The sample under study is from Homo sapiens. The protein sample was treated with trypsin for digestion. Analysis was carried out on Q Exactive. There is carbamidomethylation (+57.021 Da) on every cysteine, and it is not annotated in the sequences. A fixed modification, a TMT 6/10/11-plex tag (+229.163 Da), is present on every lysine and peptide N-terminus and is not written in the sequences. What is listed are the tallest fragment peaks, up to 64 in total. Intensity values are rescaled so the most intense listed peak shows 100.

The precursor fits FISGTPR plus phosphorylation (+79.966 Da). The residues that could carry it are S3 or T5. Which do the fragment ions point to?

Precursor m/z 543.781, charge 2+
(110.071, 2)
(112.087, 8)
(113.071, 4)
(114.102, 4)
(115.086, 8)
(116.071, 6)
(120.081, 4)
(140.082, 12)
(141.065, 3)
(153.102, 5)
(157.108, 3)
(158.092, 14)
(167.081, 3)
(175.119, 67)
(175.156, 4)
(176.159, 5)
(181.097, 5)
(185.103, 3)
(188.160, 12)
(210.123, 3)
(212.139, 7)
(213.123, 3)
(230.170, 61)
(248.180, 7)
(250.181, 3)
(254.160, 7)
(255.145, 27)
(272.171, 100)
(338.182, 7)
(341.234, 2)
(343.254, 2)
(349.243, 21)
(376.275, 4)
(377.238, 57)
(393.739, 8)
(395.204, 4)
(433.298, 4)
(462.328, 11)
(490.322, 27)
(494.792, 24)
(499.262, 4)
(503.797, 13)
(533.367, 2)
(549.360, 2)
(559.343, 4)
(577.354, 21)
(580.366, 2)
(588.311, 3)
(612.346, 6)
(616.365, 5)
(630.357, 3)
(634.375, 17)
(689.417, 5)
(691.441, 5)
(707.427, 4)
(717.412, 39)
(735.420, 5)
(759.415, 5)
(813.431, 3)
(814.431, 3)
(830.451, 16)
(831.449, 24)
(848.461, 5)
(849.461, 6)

It sits on T5: FISGT(ph)PR. The ion evidence from b3 at 577.354 and b4 at 634.375 matches a modified T5 and not a modification on S3.

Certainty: confident, 99%
Labelled peaks:
imm. R-NH3 112.087
imm. F 120.081
y1-H2O 157.108
y1-NH3 158.092
y1 175.119
tag ion 230.170
y2-H2O 254.160
y2-NH3 255.145
y2 272.171
a1 349.243
b1 377.238
a2 462.328
b2 490.322
parent-H3PO4²⁺ 494.792
y5-H3PO4 499.262
a3 549.360
b3-H2O 559.343
b3 577.354
y6-H3PO4 612.346
b4-H2O 616.365
b4 634.375
b5-H3PO4 717.412